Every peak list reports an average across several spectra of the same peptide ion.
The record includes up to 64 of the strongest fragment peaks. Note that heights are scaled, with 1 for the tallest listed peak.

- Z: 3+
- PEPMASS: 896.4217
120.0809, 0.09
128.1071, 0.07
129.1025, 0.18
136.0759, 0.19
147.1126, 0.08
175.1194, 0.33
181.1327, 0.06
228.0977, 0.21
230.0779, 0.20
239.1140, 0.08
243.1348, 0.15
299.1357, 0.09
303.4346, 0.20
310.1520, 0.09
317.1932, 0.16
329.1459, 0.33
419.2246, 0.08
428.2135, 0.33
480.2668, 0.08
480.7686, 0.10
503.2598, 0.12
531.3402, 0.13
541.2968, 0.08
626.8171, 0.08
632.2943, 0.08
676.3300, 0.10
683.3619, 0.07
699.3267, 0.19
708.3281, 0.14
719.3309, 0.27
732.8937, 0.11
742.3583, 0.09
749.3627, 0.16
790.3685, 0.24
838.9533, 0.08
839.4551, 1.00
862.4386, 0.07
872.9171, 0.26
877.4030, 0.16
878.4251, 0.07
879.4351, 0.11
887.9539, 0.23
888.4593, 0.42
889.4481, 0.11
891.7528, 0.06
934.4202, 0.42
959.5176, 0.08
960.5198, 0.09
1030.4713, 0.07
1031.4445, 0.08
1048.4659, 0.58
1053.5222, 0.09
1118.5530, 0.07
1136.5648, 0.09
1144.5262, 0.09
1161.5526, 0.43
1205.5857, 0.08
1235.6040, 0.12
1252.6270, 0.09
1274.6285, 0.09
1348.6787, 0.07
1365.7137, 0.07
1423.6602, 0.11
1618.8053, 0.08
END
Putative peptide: IEKDWYTLM[Oxidation]N[Deamidated]TIIN[Deamidated]GSASEADAAR, high, 90%
PTMs: oxidation on M9, deamidation on N10 and deamidation on N14
Molecular formula: C115H179N29O43S
Calculated monoisotopic mass: 2686.2432 Da
From protein: Stringent starvation protein A (sspA, P0ACA3)
Residues: 106-129
Protein's organism: Escherichia coli
Stretches of unproven order: I1-E2, K3-N14, A20-D21
Ion assignments: y1 = 175.12; y3 = 317.19; y5 = 503.26; y6 = 632.29; y7 = 719.33; y8 = 790.37; y9 = 877.40; y10 = 934.42; b2 = 243.13; y11-H2O = 1031.44; y12-H2O = 1144.53; int ADAA = 329.15; imm(Y) = 136.08

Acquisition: The sample under study is from Escherichia coli. Fragmentation | HCD.